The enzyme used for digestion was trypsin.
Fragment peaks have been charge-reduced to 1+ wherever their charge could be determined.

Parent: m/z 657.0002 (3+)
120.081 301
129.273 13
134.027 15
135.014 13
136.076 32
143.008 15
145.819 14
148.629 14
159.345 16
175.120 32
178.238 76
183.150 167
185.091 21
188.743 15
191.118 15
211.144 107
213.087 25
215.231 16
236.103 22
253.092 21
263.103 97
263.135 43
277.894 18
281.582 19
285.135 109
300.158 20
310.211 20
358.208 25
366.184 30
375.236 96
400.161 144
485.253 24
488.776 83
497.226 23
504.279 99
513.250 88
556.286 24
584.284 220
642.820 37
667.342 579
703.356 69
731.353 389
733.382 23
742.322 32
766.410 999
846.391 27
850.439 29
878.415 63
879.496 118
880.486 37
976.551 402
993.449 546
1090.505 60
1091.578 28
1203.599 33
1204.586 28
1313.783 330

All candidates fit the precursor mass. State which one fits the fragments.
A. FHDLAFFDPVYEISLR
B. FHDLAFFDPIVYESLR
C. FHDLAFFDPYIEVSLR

B, which is FHDLAFFDPIVYESLR. Ion types: b and y; matched: 16 for A, 20 for B and 16 for C.

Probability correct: 99%
Peak identities:
766.410: y6
667.342: y5
993.449: b8
976.551: y8
731.353: b6
120.081: immonium F
584.284: b5
183.150: int PI-CO
400.161: b3
879.496: y7
285.135: b2
211.144: int PI
504.279: y4
263.103: int FD
375.236: y3
513.250: b4
488.776: y8(2+)
703.356: a6
878.415: b7
1090.505: b9
642.820: b11-H2O(2+)
1203.599: b10
175.120: y1
136.076: immonium Y
366.184: b6(2+)
1091.578: y9
358.208: y3-NH3
213.087: int DP
485.253: a4
556.286: a5
497.226: b8(2+)
253.092: int HD
185.091: int DP-CO
300.158: int DLA
310.211: int PIV